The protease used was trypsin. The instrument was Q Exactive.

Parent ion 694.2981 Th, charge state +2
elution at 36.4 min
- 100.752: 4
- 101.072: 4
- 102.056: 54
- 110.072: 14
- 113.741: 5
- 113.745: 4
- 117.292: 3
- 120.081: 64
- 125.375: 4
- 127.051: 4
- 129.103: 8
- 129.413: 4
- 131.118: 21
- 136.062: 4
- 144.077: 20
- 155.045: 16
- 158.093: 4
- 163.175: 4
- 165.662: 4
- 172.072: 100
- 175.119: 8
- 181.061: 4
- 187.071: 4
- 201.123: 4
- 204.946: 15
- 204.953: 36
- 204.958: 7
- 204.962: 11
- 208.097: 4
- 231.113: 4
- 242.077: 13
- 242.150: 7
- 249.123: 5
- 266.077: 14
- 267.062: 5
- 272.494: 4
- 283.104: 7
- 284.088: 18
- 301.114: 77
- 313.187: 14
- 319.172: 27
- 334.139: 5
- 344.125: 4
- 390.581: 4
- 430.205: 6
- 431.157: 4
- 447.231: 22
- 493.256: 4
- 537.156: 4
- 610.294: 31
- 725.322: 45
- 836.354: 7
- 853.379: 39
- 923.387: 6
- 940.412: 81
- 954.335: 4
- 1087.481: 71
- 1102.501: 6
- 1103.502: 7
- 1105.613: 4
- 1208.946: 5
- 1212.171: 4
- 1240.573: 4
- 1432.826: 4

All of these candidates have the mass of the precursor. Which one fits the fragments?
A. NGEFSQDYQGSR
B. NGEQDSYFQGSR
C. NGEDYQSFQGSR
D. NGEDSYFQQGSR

A fits best.

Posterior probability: 99%
Peak annotations:
* 101.072 = imm Q
* 102.056 = imm E
* 120.081 = imm F
* 144.077 = a2
* 155.045 = b2-17
* 158.093 = y1-17
* 172.072 = b2
* 175.119 = y1
* 187.071 = internal GE
* 283.104 = b3-18
* 284.088 = b3-17
* 301.114 = b3
* 319.172 = y3
* 334.139 = internal GEF
* 430.205 = y4-17
* 431.157 = b4-17
* 447.231 = y4
* 610.294 = y5
* 725.322 = y6
* 836.354 = y7-17
* 853.379 = y7
* 923.387 = y8-17
* 940.412 = y8
* 1087.481 = y9